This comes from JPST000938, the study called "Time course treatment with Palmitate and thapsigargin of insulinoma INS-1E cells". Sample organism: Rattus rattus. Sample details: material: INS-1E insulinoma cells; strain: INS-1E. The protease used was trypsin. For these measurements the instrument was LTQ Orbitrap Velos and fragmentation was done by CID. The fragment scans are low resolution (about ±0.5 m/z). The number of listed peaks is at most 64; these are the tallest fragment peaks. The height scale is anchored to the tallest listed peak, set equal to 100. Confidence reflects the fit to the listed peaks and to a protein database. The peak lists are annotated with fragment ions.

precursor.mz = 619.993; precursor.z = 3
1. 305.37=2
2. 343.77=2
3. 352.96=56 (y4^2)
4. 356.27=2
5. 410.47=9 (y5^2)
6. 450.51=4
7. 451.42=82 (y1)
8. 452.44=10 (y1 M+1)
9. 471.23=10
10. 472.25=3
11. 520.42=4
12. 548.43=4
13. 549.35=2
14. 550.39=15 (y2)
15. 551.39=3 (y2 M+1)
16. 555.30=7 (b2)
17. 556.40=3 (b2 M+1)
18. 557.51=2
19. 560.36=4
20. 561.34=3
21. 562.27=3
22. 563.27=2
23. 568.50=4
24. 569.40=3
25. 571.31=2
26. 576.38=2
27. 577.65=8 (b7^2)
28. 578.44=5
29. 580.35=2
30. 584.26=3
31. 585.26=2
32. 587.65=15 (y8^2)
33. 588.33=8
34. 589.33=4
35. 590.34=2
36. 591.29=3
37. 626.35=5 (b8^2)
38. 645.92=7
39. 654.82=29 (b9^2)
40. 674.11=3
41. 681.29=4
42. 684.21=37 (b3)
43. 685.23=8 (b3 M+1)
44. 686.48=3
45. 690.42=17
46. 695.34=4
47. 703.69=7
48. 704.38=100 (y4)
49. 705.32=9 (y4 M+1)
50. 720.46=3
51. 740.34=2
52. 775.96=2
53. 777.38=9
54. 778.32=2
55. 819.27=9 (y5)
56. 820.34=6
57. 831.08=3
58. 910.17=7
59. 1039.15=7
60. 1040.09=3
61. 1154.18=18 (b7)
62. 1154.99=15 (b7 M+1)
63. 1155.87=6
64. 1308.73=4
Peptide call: [+304.2054]-SYEPQ[+0.9840]EDPGVK[+304.2054], probability 95%
Calculated monoisotopic mass: 1856.9617 Da; Intensity explained: 70%; Bonds covered: 7 of 10; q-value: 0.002; Order not fixed by the main ion series: S1-Y2, P4-E6